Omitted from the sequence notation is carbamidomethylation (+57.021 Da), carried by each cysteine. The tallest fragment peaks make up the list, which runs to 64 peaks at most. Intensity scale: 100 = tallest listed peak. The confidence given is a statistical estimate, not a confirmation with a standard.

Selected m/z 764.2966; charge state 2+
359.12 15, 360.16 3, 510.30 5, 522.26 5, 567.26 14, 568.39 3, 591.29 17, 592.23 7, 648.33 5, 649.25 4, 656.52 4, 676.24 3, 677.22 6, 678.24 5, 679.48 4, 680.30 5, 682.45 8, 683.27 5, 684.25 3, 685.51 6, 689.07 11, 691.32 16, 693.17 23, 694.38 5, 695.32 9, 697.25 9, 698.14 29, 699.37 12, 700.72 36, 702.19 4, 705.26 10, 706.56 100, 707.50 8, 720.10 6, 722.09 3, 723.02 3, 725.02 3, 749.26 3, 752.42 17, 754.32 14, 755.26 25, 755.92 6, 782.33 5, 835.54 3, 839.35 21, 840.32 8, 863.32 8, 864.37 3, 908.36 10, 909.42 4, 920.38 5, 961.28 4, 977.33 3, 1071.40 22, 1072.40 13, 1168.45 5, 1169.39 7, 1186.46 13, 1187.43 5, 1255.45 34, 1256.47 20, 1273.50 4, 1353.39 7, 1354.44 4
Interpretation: SRDYS(+79.97)GSQGGYDR (prob. 98%)
Formula: C58H87N20O27P
Calculated mass: 1526.5787 Da
Error: -0.0 ppm
Intensity explained: 46%
Cleavages seen: 8 of 12
Measured neutral mass: 1526.579 Da
Peak annotations: 510.30 y4+, 567.26 y5+, 695.32 y6+, 782.33 y7+, 839.35 y8+, 1169.39 y10+, 359.12 b3+, 522.26 b4+, 689.07 b5+, 961.28 b8+, 1353.39 b12+, 908.36 y9-H3PO4+, 1071.40 y10-H3PO4+, 1186.46 y11-H3PO4+, 591.29 b5-H3PO4+, 648.33 b6-H3PO4+, 863.32 b8-H3PO4+, 920.38 b9-H3PO4+, 977.33 b10-H3PO4+, 1255.45 b12-H3PO4+, 755.26 precursor-H2O++, 360.16 b3+ isotope, 568.39 y5+ isotope, 592.23 b5-H3PO4+ isotope, 840.32 y8+ isotope, 864.37 b8-H3PO4+ isotope, 909.42 y9-H3PO4+ isotope, 1072.40 y10-H3PO4+ isotope, 1187.43 y11-H3PO4+ isotope, 1256.47 b12-H3PO4+ isotope, 1354.44 b12+ isotope

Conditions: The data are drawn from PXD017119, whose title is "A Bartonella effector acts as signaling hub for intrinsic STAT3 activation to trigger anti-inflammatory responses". Biological source: Mus musculus. Sample details: strain: JAWS II; extract: TiO2 phosphopeptide enrichment. Mass spectrometer: LTQ Orbitrap Elite. Fragment tolerance: 0.5 m/z.